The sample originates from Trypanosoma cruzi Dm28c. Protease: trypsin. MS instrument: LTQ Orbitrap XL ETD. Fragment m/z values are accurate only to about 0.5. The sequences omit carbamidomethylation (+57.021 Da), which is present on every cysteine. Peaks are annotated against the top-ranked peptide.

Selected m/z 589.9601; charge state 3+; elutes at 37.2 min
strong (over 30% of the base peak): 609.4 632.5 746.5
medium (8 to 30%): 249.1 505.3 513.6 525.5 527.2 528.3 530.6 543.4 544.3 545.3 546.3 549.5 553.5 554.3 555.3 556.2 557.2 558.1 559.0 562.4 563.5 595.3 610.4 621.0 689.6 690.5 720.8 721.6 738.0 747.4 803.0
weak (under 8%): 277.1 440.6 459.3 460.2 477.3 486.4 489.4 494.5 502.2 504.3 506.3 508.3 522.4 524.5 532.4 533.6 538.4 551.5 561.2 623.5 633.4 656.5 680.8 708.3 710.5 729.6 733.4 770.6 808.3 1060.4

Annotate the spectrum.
{"609.4": "y5", "708.3": "y6 +V", "527.2": "y9^2 +TNE", "632.5": "y11^2 +PN", "689.6": "y12^2 +N", "746.5": "y13^2 +N", "277.1": "b2 +YL", "505.3": "b4 +NN", "1060.4": "b9", "249.1": "a2", "610.4": "y5+i"}

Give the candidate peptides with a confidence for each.
YLNNPNTNEVPLDHK 0.99

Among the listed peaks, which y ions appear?
y5, y6, y9, y11, y12 and y13.

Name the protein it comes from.
U-box domain protein (TCDM_03040, V5DLG6), residues 60 to 74.

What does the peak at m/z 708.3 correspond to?
The peak at m/z 708.3 is y6: the last 6 residues (VPLDHK), charge 1+.

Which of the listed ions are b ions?
b2, b4 and b9.